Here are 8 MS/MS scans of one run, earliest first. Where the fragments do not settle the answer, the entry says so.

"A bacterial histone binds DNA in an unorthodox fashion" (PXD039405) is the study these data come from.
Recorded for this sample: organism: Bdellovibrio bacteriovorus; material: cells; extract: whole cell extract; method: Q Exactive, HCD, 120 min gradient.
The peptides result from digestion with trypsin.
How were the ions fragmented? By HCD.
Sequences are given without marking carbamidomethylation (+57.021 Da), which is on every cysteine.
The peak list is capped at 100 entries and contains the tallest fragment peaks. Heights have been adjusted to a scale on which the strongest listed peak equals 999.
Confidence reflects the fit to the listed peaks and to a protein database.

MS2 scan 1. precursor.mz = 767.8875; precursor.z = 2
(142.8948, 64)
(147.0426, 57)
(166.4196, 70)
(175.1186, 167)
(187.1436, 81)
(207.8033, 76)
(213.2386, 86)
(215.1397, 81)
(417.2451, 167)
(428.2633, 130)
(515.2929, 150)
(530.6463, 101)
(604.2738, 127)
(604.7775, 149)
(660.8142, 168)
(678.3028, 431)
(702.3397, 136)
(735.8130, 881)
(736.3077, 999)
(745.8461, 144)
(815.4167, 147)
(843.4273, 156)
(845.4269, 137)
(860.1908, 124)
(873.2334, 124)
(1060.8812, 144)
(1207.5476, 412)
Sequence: ITLGGYDYHSPGVR [strong]
Species: Bdellovibrio bacteriovorus; Order taken from the database: I1-T2, G4-D7, Y8-H9, P11-V13
Annotated peaks: y1 = 175.1186; a2 = 187.1436; b2 = 215.1397; y4 = 428.2633; y5 = 515.2929; y11++ = 604.2738; y11++ 13C = 604.7775; y12++ = 660.8142; b7-H2O = 702.3397; y7 = 815.4167; y11 = 1207.5476

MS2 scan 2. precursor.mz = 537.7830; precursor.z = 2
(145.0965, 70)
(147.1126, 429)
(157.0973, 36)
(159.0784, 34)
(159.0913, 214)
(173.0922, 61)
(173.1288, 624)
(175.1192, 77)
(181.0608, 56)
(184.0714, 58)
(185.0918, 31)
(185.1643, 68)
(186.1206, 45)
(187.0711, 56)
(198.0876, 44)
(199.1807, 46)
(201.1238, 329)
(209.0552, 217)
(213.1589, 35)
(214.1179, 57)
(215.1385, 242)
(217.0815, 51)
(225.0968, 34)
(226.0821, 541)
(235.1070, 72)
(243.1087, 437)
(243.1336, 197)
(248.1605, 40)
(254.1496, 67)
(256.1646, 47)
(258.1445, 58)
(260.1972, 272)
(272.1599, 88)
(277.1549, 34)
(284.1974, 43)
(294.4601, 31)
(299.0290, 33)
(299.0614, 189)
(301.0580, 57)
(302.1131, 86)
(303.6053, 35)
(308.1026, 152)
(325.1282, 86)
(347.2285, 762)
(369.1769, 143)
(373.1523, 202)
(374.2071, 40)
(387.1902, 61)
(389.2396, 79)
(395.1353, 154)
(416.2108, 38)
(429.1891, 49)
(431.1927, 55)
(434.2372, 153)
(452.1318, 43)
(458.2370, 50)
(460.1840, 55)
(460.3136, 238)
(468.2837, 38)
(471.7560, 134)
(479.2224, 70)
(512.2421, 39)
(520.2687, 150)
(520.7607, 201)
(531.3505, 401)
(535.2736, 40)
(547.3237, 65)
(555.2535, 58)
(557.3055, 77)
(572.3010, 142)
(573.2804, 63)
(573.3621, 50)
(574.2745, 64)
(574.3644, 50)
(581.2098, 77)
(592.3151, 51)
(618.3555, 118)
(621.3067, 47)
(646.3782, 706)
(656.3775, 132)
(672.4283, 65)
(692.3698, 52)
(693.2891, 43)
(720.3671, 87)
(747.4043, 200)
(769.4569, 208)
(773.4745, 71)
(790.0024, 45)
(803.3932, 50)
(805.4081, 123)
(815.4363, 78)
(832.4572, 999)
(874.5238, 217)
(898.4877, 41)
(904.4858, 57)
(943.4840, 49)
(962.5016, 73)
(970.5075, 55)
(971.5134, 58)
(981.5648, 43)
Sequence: NQWDAISLK [very strong]
Order taken from the database: N1-Q2
Annotated peaks: y1 = 147.1126; int DA-CO = 159.0784; W immonium = 159.0913; int IS-CO = 173.1288; int DA = 187.0711; int IS = 201.1238; b2-H2O = 225.0968; b2-NH3 = 226.0821; b2 = 243.1087; int AIS-H2O = 254.1496; y2 = 260.1972; int AIS = 272.1599; int WD = 302.1131; y3 = 347.2285; int WDA = 373.1523; int DAIS = 387.1902; b3 = 429.1891; y4 = 460.3136; y8-H2O++ = 471.7560; y5 = 531.3505; y6 = 646.3782; y7-NH3 = 815.4363; y7 = 832.4572; y8-NH3 = 943.4840

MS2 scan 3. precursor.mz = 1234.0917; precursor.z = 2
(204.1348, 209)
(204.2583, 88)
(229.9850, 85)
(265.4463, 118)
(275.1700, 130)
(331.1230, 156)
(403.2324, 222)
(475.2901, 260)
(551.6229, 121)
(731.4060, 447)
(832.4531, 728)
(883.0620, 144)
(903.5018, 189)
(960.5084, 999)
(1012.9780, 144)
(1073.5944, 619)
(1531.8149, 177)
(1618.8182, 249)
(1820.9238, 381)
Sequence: SDGALGM[Oxidation]GGSSGSNSLLGATGAQSLAGK [strong]
Species: Bdellovibrio bacteriovorus; Order taken from the database: S1-A4, L5-S10, G12-L16, G21-Q23, S24-L25, G27-K28
Annotated peaks: y2 = 204.1348; y3 = 275.1700; b4 = 331.1230; y5 = 475.2901; y8 = 731.4060; y9 = 832.4531; y10 = 903.5018; y11 = 960.5084; y12 = 1073.5944; y17 = 1531.8149; y18 = 1618.8182

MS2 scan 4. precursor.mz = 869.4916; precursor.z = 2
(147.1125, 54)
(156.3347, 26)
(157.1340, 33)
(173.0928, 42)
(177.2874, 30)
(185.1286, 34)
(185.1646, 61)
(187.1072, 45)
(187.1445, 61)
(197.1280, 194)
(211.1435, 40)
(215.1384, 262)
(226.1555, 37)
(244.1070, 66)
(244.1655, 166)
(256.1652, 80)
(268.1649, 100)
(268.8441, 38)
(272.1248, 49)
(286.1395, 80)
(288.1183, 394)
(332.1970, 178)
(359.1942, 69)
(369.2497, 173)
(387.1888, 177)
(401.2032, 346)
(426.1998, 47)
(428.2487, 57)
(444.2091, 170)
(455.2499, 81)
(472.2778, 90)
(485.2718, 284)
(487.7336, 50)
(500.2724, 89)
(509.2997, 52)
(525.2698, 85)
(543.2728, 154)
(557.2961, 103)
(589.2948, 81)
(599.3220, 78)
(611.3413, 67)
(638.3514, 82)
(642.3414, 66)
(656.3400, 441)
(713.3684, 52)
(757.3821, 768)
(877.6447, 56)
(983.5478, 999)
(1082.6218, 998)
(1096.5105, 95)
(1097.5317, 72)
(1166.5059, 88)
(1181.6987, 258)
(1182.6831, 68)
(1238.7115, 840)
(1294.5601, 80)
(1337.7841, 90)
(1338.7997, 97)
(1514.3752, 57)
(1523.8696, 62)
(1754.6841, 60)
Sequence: ITADVGVVLITGNGPSPK [moderate] / ITADVGVVIITGNGPSPK [very weak]
Annotated peaks (first sequence): y1 = 147.1125; int TA = 173.0928; a2 = 187.1445; b2-H2O = 197.1280; b2 = 215.1384; y2-H2O = 226.1555; y2 = 244.1655; int VGV = 256.1652; b3-H2O = 268.1649; int DVG = 272.1248; int ADV = 286.1395; int TAD = 288.1183; int GVVL = 369.2497; int TADV = 387.1888; b4 = 401.2032; y4 = 428.2487; a5 = 472.2778; y5 = 485.2718; b5 = 500.2724; b6 = 557.2961; y6 = 599.3220; y13-NH3++ = 611.3413; b7-H2O = 638.3514; y7 = 656.3400; y8 = 757.3821; y10 = 983.5478; y11 = 1082.6218; y12 = 1181.6987; y13 = 1238.7115; y14 = 1337.7841; y16 = 1523.8696
Likely also present: ALFLQDFNNSPTTDR/2 at m/z 869.93, with b2 = 185.1286; b3 = 332.1970; y5 = 589.2948; y10 = 1166.5059; y11 = 1294.5601

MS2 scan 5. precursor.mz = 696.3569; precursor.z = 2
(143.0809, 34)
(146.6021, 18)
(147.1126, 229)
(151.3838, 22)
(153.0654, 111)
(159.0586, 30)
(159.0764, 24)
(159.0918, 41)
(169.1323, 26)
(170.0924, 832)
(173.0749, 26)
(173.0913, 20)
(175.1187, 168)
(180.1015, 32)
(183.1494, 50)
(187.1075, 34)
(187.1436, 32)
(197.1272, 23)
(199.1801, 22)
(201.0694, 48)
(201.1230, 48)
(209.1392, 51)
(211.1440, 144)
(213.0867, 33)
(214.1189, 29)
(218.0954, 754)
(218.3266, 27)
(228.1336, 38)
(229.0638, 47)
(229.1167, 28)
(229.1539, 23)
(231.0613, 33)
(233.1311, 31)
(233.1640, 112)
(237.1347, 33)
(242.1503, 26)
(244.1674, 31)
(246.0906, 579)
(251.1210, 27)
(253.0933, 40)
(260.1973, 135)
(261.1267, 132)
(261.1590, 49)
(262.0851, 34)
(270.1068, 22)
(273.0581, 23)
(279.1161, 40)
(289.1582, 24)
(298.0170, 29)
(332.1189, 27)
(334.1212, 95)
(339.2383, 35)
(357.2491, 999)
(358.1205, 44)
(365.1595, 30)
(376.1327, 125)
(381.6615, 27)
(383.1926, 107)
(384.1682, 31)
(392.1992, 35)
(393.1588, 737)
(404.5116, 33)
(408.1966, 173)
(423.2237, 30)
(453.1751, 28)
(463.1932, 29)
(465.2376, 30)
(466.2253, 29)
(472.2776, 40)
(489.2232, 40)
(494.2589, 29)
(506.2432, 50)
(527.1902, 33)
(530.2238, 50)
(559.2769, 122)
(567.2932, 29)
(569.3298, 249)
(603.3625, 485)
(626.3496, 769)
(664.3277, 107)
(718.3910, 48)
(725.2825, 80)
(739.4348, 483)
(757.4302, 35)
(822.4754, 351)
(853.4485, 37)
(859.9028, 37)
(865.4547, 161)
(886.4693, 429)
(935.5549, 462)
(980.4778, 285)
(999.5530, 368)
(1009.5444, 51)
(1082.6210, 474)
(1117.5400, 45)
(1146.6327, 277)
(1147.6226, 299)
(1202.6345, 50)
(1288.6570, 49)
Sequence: NMFLM[Oxidation]LGPDPLK [very strong]
Species: Bdellovibrio bacteriovorus; Order taken from the database: N1-M2
Annotated peaks: y1 = 147.1126; int PL-CO = 183.1494; int PL = 211.1440; int PD = 213.0867; a2 = 218.0954; b2-NH3 = 229.0638; int LM[Oxidation]-CO = 233.1311; int FL-CO = 233.1640; b2 = 246.0906; int MF-CO = 251.1210; y2 = 260.1973; int LM[Oxidation] = 261.1267; int FL = 261.1590; int GPD = 270.1068; int MF = 279.1161; y3-H2O = 339.2383; y3 = 357.2491; b3-NH3 = 376.1327; int LGPD = 383.1926; int MFL = 392.1992; b3 = 393.1588; int FLM[Oxidation] = 408.1966; int PDPL = 423.2237; y4 = 472.2776; b4 = 506.2432; y5 = 569.3298; y6 = 626.3496; y7 = 739.4348; y8-CH4SO = 822.4754; y8 = 886.4693; y9-CH4SO = 935.5549; y9 = 999.5530; y10-CH4SO = 1082.6210; y10 = 1146.6327

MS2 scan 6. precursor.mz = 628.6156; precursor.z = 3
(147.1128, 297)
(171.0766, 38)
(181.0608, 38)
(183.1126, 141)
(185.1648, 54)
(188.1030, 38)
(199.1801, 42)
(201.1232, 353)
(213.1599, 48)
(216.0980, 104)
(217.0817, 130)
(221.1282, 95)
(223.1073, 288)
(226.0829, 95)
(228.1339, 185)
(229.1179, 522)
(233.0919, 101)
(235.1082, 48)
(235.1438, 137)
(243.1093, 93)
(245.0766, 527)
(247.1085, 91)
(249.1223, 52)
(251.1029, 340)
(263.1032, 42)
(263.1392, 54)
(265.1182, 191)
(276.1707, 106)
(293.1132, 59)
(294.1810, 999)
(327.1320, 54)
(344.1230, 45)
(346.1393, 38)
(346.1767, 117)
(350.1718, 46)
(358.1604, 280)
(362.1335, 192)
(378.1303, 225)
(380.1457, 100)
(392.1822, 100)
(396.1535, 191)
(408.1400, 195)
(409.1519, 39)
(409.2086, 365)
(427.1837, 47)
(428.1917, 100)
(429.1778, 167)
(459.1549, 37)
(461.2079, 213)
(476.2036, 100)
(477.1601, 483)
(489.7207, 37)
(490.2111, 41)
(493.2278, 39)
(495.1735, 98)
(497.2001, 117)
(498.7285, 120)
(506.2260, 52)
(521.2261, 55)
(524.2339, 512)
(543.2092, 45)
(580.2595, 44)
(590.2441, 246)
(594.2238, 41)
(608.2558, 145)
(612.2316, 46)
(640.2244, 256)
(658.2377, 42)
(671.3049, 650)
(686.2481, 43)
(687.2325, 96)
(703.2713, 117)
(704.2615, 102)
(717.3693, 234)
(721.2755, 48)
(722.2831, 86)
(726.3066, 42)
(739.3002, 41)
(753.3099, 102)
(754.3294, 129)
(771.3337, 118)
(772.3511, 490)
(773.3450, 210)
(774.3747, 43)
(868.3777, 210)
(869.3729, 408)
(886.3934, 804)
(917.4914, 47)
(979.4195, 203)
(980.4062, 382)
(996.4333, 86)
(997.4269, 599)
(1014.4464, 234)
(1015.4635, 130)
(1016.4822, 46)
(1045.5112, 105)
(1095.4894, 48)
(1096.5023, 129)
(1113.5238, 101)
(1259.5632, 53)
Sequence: IDEYSYVQNTFDDFK [very strong]
Order taken from the database: I1-D2
Annotated peaks: y1 = 147.1128; int NT-CO = 188.1030; a2 = 201.1232; int NT = 216.0980; int DE-CO = 217.0817; int TF-CO = 221.1282; int YS-CO = 223.1073; int VQ = 228.1339; b2 = 229.1179; int YS-H2O = 233.0919; int FD-CO = 235.1082; int YV-CO = 235.1438; int QN = 243.1093; int DE = 245.0766; int TF = 249.1223; int YS = 251.1029; int FD = 263.1032; int YV = 263.1392; int EY-CO = 265.1182; y2-H2O = 276.1707; int EY = 293.1132; y2 = 294.1810; int SYV = 350.1718; b3 = 358.1604; int EYS-H2O = 362.1335; int FDD = 378.1303; int EYS = 380.1457; y3-NH3 = 392.1822; int DEY = 408.1400; y3 = 409.2086; a4 = 493.2278; int DEYS = 495.1735; y8-H2O++ = 498.7285; y4-H2O = 506.2260; b4 = 521.2261; y4 = 524.2339; int EYSY = 543.2092; a5 = 580.2595; b5-H2O = 590.2441; b5 = 608.2558; y5 = 671.3049; b6-H2O = 753.3099; y6 = 772.3511; y7-H2O = 868.3777; y7-NH3 = 869.3729; y7 = 886.3934; y8-H2O = 996.4333; y8-NH3 = 997.4269; y8 = 1014.4464; y9-NH3 = 1096.5023; y9 = 1113.5238; y10-NH3 = 1259.5632

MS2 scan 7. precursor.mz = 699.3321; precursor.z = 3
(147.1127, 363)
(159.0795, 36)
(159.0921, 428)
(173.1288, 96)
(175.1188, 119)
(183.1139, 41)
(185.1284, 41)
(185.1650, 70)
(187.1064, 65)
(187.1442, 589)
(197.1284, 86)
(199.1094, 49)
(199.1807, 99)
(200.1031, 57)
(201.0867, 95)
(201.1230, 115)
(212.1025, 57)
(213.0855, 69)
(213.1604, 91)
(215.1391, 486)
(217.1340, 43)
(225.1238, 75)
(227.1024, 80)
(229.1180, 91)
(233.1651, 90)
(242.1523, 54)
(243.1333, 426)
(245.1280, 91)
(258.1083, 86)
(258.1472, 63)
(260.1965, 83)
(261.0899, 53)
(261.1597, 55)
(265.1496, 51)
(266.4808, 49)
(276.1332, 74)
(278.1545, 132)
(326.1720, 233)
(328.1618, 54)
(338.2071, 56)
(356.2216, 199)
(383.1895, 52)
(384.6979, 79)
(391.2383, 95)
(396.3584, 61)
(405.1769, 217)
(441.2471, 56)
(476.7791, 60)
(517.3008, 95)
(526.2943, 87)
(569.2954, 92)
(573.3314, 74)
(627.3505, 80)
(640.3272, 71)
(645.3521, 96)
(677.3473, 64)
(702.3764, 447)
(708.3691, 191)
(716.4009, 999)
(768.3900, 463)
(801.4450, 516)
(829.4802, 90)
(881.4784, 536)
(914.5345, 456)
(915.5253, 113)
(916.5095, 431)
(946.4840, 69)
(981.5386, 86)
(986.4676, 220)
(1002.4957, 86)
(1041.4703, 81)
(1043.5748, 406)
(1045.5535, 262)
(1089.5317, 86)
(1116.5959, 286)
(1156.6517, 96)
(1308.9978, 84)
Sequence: TIFQEMWASGNDPEVIMK [strong]
Species: Bdellovibrio bacteriovorus; Order taken from the database: T1-I2, F3-A8, G10-D12, P13-V15
Annotated peaks: y1 = 147.1127; W immonium = 159.0921; a2 = 187.1442; b2-H2O = 197.1284; b2 = 215.1391; y2 = 278.1545; int PEV = 326.1720; y3 = 391.2383; int FQE = 405.1769; y6 = 716.4009; y9 = 1002.4957; y10 = 1089.5317

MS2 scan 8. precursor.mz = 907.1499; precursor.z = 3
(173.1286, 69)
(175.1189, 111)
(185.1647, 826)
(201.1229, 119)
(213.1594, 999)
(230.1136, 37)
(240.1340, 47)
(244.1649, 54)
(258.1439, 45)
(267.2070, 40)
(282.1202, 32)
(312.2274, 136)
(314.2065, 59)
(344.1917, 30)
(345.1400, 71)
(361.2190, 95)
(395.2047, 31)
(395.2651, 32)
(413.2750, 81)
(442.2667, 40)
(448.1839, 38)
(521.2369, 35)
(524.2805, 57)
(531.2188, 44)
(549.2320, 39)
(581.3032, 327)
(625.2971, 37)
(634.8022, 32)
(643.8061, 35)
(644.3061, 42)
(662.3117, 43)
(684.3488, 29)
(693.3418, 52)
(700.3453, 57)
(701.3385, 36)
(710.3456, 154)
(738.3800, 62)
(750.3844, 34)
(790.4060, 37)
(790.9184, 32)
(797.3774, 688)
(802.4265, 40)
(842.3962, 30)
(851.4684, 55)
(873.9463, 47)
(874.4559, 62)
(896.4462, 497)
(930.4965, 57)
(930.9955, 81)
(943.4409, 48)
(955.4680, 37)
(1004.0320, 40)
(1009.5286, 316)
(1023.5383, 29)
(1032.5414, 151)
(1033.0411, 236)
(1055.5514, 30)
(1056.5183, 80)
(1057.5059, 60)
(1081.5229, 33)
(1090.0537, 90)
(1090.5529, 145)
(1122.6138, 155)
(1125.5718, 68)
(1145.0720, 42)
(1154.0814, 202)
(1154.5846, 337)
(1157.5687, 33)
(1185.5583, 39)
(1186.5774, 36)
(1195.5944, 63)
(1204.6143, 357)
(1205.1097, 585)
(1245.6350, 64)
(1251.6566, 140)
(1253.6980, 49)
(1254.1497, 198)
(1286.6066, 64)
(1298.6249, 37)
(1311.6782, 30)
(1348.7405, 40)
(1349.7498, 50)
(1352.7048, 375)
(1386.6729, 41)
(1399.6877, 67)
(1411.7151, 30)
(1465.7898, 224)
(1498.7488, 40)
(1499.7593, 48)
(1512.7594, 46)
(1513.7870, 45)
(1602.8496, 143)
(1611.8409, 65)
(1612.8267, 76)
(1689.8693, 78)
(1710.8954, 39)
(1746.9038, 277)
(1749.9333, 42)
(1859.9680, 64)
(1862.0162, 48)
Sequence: VLVTGADGFIGSHLTELLVSEGYSVR [very strong]
Species: Bdellovibrio bacteriovorus; Order taken from the database: V1-L2, S24-V25
Annotated peaks: int VT-CO = 173.1286; y1 = 175.1189; a2 = 185.1647; int VT = 201.1229; b2 = 213.1594; int TGA = 230.1136; int VTG-H2O = 240.1340; int VTG = 258.1439; int GSH = 282.1202; b3 = 312.2274; int LVT = 314.2065; y3-NH3 = 344.1917; int TGAD = 345.1400; y3 = 361.2190; int IGSH = 395.2047; b4-H2O = 395.2651; b4 = 413.2750; y4 = 524.2805; y5 = 581.3032; y6 = 710.3456; b16-H2O++ = 790.4060; y7 = 797.3774; y16++ = 873.9463; y16++ 13C = 874.4559; y8 = 896.4462; y17++ = 930.4965; y17++ 13C = 930.9955; y18++ = 1004.0320; y9 = 1009.5286; y19-H2O++ = 1023.5383; y19++ = 1032.5414; y19++ 13C = 1033.0411; y20++ = 1090.0537; y20++ 13C = 1090.5529; y10 = 1122.6138; y21++ = 1125.5718; y22-H2O++ = 1145.0720; y22++ = 1154.0814; y22++ 13C = 1154.5846; y23-H2O++ = 1195.5944; y23++ = 1204.6143; y23++ 13C = 1205.1097; y24-NH3++ = 1245.6350; y11 = 1251.6566; y24++ = 1254.1497; y12 = 1352.7048; y13 = 1465.7898; y14 = 1602.8496; y15 = 1689.8693; b17 = 1710.8954; y16 = 1746.9038; y17 = 1859.9680